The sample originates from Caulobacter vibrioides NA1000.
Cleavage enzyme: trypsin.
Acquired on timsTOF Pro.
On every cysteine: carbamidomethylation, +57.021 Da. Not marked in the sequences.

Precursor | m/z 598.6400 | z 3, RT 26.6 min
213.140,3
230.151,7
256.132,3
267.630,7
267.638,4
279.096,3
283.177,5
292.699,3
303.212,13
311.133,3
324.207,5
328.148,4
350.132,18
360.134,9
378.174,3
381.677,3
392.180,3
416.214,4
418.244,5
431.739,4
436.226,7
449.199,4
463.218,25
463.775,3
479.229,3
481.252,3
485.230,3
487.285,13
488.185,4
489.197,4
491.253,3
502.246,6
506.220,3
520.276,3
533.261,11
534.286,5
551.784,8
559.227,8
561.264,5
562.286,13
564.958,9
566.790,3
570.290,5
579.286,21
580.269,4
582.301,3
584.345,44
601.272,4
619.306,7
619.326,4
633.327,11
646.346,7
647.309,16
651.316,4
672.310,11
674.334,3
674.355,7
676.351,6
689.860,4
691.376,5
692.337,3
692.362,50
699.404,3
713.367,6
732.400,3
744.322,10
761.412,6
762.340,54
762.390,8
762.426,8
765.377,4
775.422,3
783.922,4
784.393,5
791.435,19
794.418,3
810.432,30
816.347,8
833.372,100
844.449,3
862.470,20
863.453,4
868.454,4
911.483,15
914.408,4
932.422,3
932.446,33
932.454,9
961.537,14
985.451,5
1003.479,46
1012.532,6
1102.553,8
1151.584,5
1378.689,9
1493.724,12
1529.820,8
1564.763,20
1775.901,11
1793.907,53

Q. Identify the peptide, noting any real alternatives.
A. TKADYLVAVADNDDKR
ID confidence: firm

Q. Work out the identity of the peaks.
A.
230.151  b2
279.096  int DY
283.177  b3-H2O
303.212  y2
381.677  y6²⁺
392.180  int DYL
416.214  b4
418.244  y3
431.739  b8²⁺
463.218  int ADYL
491.253  int DYLV
502.246  y9²⁺
533.261  y4
551.784  y10²⁺
561.264  b5-H2O
564.958  y15³⁺
579.286  b5
647.309  y5
674.355  b6-H2O
689.860  y12²⁺
692.362  b6
744.322  y6-H2O
762.340  y6
791.435  b7
816.347  y7-NH3
833.372  y7
844.449  b8-H2O
862.470  b8
932.446  y8
961.537  b9
985.451  y9-H2O
1003.479  y9
1102.553  y10
1378.689  y12
1493.724  y13
1564.763  y14
1793.907  p